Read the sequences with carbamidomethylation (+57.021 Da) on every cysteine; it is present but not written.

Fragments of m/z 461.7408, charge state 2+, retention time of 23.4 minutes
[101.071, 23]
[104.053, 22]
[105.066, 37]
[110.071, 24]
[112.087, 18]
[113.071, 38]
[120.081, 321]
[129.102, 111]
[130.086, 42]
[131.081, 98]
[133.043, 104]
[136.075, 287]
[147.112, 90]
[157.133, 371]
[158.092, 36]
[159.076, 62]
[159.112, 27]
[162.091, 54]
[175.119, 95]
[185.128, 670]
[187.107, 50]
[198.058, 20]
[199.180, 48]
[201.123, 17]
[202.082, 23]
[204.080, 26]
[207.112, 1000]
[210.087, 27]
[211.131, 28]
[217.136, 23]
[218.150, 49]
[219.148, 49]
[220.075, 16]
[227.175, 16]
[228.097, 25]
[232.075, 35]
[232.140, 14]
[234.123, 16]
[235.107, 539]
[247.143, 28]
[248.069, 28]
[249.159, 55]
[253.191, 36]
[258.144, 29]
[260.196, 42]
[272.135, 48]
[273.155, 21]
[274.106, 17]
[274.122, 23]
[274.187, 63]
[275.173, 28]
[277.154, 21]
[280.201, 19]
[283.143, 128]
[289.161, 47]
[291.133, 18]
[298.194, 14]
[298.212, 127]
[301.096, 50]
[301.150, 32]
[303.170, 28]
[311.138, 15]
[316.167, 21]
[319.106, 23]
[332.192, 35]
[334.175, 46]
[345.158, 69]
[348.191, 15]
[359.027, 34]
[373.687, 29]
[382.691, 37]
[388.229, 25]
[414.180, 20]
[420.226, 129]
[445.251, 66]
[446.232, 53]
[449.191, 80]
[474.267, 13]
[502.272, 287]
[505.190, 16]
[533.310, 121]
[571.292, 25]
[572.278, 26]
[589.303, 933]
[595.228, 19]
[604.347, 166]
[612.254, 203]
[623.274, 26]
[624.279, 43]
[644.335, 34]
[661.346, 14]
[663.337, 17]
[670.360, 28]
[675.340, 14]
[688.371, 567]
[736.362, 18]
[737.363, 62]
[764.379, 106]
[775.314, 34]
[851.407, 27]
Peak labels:
| m/z | ion |
|---|---|
| 175.119 | y1 |
| 232.140 | y2 |
| 289.161 | y3 |
| 388.229 | y4 |
| 445.251 | y5 |
| 502.272 | y6 |
| 589.303 | y7 |
| 688.371 | y8 |
| 235.107 | b2 |
| 334.175 | b3 |
| 158.092 | y1-NH3 |
| 272.135 | y3-NH3 |
| 571.292 | y7-H2O |
| 572.278 | y7-NH3 |
| 670.360 | y8-H2O |
| 316.167 | b3-H2O |
| 207.112 | a2 |
| 159.112 | int. VS-CO |
| 187.107 | int. VS |
| 202.082 | int. SGG |
| 219.148 | int. FV-CO |
| 247.143 | int. FV |
| 301.150 | int. VSGG |
| 112.087 | imm. R-NH3 |
| 120.081 | imm. F |
Candidates, best first:
- SFVSGGVGGR (0.99)
Mods: none
Chemical formula: C39H63N13O13
Monoisotopic mass: 921.4668 Da
Error: +0.2 ppm
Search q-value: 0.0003
Stretches of unproven order: S1-F2

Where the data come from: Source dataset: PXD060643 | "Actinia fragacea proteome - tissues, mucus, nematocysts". Sample organism: Actinia fragacea. Experimental condition: material: nematocysts; extract: SDT buffer protein extract, trypsin digest. Digest: trypsin. Instrument used: Q Exactive HF.